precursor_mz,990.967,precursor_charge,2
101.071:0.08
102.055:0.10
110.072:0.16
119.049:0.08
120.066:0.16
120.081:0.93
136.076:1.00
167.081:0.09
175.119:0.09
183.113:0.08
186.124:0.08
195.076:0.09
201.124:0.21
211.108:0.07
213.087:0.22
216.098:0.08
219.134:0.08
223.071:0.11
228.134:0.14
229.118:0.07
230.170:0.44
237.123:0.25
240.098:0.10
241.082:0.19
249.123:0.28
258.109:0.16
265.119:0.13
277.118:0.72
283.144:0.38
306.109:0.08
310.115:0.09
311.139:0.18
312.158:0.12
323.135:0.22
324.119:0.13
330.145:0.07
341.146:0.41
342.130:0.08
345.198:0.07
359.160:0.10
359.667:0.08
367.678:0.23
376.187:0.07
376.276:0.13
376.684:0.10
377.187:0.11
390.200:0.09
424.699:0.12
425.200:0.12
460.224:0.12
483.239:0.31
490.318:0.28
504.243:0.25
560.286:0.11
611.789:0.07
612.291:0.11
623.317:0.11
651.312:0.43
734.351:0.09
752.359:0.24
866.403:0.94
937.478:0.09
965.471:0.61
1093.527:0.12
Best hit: (+229.16)-C(+57.02)NFTNVQETYFEVT
Assignment confidence: very strong
Mods: a TMT 6/10/11-plex tag on the N-terminus and carbamidomethylation on C1
Molecular formula: C85[13C]4H130N19[15N]O29S
Theoretical neutral mass: 1979.9138 Da
Matched intensity: 66%
Organism: Mus musculus
Measured neutral mass: 1979.919 Da
Specificity: one end was not made by the enzyme
Order taken from the database: E8-E12
Peak labels: Q immonium (101.071), y1-H2O (102.055), y1 (120.066), F immonium (120.081), Y immonium (136.076), y2-H2O (201.124), int EV-H2O (211.108), int TN (216.098), y2 (219.134), int VQ (228.134), int EV (229.118), whole tag (230.170), int TY-CO (237.123), int QE-H2O (240.098), int FT (249.123), int QE (258.109), int TY (265.119), int FE (277.118), int YF-CO (283.144), int YF (311.139), int FEV (376.187), b1 (390.200), b2 (504.243), a3 (623.317), b3 (651.312), b4-H2O (734.351), b4 (752.359), b5 (866.403), a6 (937.478), b6 (965.471), b7 (1093.527)

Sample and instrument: The biological source of the sample is Mus musculus. Experimental condition: strain: C57BL/6 background; material: tibialis anterior muscle; health: mixed: healthy and Duchenne muscular dystrophy models; time: 80 weeks of age; multiplexed genotypes: wild type, mdx, mdx52 (3 mice each); fraction: IEF fraction 10. Cleaved with trypsin. Data were collected with HCD fragmentation on Q Exactive.